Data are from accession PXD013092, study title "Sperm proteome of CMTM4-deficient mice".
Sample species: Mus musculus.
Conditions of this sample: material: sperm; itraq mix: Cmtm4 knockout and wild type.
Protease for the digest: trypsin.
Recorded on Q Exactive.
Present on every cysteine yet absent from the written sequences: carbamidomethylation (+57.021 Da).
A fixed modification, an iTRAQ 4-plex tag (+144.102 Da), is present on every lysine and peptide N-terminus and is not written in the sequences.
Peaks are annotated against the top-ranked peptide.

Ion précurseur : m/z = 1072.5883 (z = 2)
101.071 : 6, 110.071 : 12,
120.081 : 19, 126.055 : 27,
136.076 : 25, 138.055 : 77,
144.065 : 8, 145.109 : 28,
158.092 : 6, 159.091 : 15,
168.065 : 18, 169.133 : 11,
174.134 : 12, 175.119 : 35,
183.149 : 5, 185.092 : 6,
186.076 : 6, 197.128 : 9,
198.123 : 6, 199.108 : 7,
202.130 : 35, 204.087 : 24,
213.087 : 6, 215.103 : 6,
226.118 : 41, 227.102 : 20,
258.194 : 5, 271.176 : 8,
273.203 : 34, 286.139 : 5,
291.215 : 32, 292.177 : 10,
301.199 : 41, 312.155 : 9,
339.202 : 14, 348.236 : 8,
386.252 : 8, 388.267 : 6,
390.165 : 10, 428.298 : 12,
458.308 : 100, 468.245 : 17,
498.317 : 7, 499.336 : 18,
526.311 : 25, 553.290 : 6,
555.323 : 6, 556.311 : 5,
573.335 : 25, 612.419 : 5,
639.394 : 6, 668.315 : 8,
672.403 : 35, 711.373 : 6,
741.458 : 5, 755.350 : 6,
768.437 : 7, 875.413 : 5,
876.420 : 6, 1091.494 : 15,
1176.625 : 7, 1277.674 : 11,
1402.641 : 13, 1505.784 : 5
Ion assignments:
m/z 175.119: y1
m/z 458.308: y4
m/z 573.335: y5
m/z 672.403: y6
m/z 1176.625: y10
m/z 1277.674: y11
m/z 1505.784: y13
m/z 202.130: b1
m/z 301.199: b2
m/z 526.311: b4
m/z 639.394: b5
m/z 768.437: b6
m/z 158.092: y1-NH3
m/z 271.176: y2-NH3
m/z 556.311: y5-NH3
m/z 174.134: a1
m/z 273.203: a2
m/z 498.317: a4
m/z 169.133: int VP-CO
m/z 197.128: int VP
m/z 198.123: int PQ-CO
m/z 215.103: int DV
m/z 226.118: int PQ
m/z 286.139: int N[Deamidated]GI
m/z 339.202: int PQI
m/z 468.245: int PQIE
m/z 101.071: imm. Q
m/z 120.081: imm. F
m/z 145.109: intact tag
ID: GVPQIEVTFEIDVN[Deamidated]GILR
ID confidence: possible
Other possibilities: GVPQIEVTFEIDVN[Deamidated]GIIR [possible]
Mass alone cannot separate the I and L versions.
Measured neutral mass: 2143.162 Da